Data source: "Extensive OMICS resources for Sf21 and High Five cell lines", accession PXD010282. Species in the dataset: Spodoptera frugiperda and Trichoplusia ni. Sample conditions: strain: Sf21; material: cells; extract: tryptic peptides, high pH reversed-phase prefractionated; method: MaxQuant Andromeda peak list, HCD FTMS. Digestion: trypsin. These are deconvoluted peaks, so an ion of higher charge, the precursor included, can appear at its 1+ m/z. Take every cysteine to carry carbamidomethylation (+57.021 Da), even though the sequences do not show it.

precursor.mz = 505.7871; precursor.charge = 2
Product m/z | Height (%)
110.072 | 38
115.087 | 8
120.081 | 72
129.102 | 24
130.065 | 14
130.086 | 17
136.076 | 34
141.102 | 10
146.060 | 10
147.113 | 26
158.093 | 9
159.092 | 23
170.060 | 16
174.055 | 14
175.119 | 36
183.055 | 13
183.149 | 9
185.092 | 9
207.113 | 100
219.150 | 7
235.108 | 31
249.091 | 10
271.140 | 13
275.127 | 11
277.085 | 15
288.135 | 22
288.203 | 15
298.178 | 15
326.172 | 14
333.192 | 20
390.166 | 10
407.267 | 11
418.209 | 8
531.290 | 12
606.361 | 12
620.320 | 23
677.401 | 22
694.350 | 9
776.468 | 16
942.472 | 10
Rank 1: SFVAAQFLK
Posterior probability: 0.99
PTMs: none
Elemental formula: C49H75N11O12
Calculated mass: 1009.5597 Da
Precursor mass error: -0.0 ppm
Intensity explained: 45%
Bond coverage: 5 of 8
Stretches of unproven order: S1-F2, A5-Q6, F7-L8
Annotation:
m/z 207.11: a2
m/z 120.08: imm(F)
m/z 235.11: b2
m/z 147.11: y1
m/z 129.10: y1-H2O
m/z 677.40: y6
m/z 130.09: y1-NH3
m/z 776.47: y7
m/z 271.14: int AAQ
m/z 606.36: y5
m/z 407.27: y3
m/z 418.21: int AAQF